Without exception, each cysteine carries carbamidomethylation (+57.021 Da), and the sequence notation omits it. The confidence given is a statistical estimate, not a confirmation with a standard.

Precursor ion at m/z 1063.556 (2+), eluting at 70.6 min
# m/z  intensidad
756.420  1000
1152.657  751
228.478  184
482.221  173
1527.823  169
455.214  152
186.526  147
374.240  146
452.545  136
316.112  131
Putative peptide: EGEALVM[Oxidation]DLPVSIPDAVLGGK
Conf.: 90%
Mods: oxidation on M7 | Molecular formula: C93H156N22O32S | Share of listed intensity explained: 74% | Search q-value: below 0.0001 | From protein: DnaJ-class molecular chaperone (CCNA_02860, A0A0H3CBN0) | Residues: 219-239 | Taxon: Caulobacter vibrioides | Precursor neutral mass: 2125.097 Da
Matched peaks:
mz,ion
316.112,b3
374.240,y4
482.221,b5-H2O
756.420,y8
1152.657,y12

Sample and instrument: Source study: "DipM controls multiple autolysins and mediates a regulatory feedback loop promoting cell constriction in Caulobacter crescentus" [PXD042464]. The sample comes from Caulobacter vibrioides. The study maps protein interaction partners of the cell-division regulator DipM and its autolysin targets in Caulobacter crescentus by crosslinking co-immunoprecipitation and mass spectrometry. These runs belong to the SdpA-FLAG bait experiment, in which the FLAG-tagged lytic transglycosylase SdpA is compared with an untagged SdpA control strain. Digestion was done with trypsin. Recorded with HCD fragmentation (instrument: Q Exactive Plus).